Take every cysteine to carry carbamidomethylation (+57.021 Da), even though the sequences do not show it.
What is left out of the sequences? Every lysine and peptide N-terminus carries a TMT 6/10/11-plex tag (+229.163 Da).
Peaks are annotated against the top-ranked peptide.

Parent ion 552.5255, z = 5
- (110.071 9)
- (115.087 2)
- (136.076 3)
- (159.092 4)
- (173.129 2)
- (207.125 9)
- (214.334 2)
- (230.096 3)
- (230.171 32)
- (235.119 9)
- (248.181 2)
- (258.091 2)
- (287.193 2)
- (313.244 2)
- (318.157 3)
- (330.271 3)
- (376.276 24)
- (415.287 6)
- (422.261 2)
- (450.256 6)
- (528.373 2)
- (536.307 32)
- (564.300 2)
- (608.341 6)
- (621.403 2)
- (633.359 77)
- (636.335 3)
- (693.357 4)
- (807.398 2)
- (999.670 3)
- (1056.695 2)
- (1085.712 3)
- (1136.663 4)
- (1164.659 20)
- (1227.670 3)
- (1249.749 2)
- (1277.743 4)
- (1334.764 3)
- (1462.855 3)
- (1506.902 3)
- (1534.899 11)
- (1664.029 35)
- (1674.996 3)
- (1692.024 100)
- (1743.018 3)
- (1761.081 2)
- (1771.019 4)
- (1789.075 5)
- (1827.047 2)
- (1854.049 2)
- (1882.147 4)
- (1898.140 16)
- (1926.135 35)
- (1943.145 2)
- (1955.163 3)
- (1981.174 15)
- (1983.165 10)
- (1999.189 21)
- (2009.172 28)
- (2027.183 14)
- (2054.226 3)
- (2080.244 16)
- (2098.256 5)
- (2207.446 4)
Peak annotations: y1 at 376.28, y2 at 536.31, y3 at 633.36, b1 at 287.19, b2 at 450.26, b3 at 636.34, b4 at 693.36, b5 at 807.40, b6 at 1164.66, b7 at 1277.74, b8 at 1334.76, b9 at 1692.02, b10 at 1789.08, b11 at 1926.14, b12 at 2027.18, b9-17 at 1675.00, b12-18 at 2009.17, a2 at 422.26, a3 at 608.34, a6 at 1136.66, a7 at 1249.75, a9 at 1664.03, a10 at 1761.08, a11 at 1898.14, a12 at 1999.19, int PH-28 at 207.13, int PC-28 at 230.10, int PH at 235.12, int PC at 258.09, int GK at 415.29, int KIG at 528.37, immonium H at 110.07, immonium Y at 136.08, immonium W at 159.09, tag ion at 230.17
Top candidate: GYWGNKIGKPHTVPCK
Chance of being right: 99%
Modifications: only the fixed ones
Calculated mass: 2757.5924 Da
Precursor error: -0.5 ppm
Matched intensity: 81%
Backbone bonds with an ion: 15 of 15
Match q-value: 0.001
Source protein: Small ribosomal subunit protein uS5 (RPS2, P15880)
Order not fixed by the main ion series: none

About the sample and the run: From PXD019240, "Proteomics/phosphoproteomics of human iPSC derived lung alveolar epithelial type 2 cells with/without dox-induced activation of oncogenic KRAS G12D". Taxon: Homo sapiens. Conditions of this sample: strain: iPSC line with NKX2-1 GFP and SFTPC tdTomato reporters; material: iPSC-derived alveolar epithelial type 2 cells; genotype: doxycycline-inducible KRAS G12D in AAVS1; extract: whole proteome; tmt mix: doxycycline vs vehicle. The digesting enzyme was trypsin. These spectra were measured on Q Exactive HF-X. Charge deconvolution was applied to those fragments whose charge was readable.